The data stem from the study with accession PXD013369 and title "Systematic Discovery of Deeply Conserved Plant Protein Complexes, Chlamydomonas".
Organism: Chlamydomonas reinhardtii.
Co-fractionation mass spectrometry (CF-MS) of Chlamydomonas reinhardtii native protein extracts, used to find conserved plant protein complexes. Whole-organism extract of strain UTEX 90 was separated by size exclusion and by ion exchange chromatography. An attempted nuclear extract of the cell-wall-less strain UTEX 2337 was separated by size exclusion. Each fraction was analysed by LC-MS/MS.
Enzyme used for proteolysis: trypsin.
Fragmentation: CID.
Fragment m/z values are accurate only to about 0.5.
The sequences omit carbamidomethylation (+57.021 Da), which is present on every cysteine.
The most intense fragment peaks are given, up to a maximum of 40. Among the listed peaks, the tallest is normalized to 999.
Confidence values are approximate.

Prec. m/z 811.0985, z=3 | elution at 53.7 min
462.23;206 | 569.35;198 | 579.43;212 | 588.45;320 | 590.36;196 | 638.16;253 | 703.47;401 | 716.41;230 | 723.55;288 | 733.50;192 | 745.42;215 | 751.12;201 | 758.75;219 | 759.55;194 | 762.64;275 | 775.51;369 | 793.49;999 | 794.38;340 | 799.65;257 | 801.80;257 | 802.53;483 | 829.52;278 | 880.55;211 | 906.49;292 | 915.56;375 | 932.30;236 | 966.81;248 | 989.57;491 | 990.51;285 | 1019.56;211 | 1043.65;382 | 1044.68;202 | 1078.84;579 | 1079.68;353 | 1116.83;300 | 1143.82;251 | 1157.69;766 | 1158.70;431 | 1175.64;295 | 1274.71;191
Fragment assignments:
462.23  y4
590.36  y5 +K
703.47  y6 +L
802.53  y7 +V
915.56  y8 +L
1043.65  y10 +GA
1157.69  y11 +N
579.43  y11++
801.80  y14++ +CWV
932.30  y16++ +FL
569.35  b5
716.41  b6 +F
829.52  b7 +L
1175.64  b9 +CW
588.45  b9++
1274.71  b10 +V
638.16  b10++
723.55  b12++ +NG
758.75  b13++ +A
1078.84  b19++
762.64  b20+++ +E
989.57  b8 or y17++
1044.68  y10 isotope
1158.70  y11 isotope
Match: SLRPDFLCWVNGALVLKGEEK
Confidence: 99%
Mass error: +0.3 ppm; Explained intensity: 61%; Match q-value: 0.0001; Organism: Chlamydomonas reinhardtii; Measured neutral mass: 2430.274 Da; Order not shown by the fragments: S1-D5, C8-W9, G18-E19